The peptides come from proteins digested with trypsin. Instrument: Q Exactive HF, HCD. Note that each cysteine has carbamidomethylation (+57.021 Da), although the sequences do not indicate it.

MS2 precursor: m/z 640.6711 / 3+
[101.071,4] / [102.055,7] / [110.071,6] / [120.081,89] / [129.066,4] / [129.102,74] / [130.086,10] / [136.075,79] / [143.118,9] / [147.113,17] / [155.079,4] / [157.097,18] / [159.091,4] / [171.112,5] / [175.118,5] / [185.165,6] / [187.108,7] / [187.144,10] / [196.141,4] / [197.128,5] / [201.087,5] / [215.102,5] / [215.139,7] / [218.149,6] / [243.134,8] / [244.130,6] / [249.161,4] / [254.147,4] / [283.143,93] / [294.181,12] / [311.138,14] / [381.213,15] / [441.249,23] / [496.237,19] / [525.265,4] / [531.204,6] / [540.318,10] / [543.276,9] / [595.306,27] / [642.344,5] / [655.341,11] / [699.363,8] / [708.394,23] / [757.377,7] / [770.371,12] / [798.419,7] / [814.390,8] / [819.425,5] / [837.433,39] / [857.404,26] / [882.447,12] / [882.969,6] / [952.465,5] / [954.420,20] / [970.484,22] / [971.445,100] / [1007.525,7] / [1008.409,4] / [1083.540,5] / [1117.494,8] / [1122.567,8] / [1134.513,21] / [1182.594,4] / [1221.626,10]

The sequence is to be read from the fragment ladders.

The 3+ precursor at m/z 640.6711 corresponds to a neutral mass of 1918.991 Da.

y ladder, read from the C-terminal end, beginning with water plus a proton (19.018):
y1 147.113: +128.095 = K
y2 218.149: +71.036 = A
y3 381.213: +163.064 = Y
y4 496.237: +115.024 = D
y5 595.306: +99.069 = V
y6 708.394: +113.088 = L/I
y7 837.433: +129.039 = E
y9 1007.525: +170.092 = a gap that may be A + V, or G + L/I (this step gives no order)
y10 1122.567: +115.042 = D
y11 1221.626: +99.059 = V
Last y ion to MH+: 698.37 = a stretch that the mass alone does not identify

From the N-terminus, the b series, with one proton (1.007) as its origin:
b ion 157.097: +156.090 = a gap that may be R, or G + V (this step gives no order)
b ion 699.363: +542.266 = a stretch that the mass alone does not identify
b ion 970.484: +271.121 = a gap that may be D + R (this step gives no order)

The complement of y 1007.525 lies 57.00 from b 970.484: G
The complement of y 837.433 lies 113.09 from b 970.484: L/I

Putting the steps together: [156.090][542.266]VDGLELVDYAK. This is not a full sequence. L stands for leucine or isoleucine, which have the same mass.

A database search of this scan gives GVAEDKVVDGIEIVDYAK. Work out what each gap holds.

The gap of 156.090 is GV, calculated 156.090.
The gap of 542.266 is AEDKV, calculated 542.270.
Peptide mass: 1918.989 Da (calculated).

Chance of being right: 0.99
Peak labels: immonium E at 102.055 | a2 at 129.102 | y1-NH3 at 130.086 | immonium Y at 136.075 | y1 at 147.113 | b2 at 157.097 | y2 at 218.149 | y3 at 381.213 | y4 at 496.237 | y5 at 595.306 | b7 at 699.363 | y6 at 708.394 | y7-H2O at 819.425 | y7 at 837.433 | y16++ at 882.447 | b10-H2O at 952.465 | b10 at 970.484 | y9 at 1007.525 | y10 at 1122.567 | y11 at 1221.626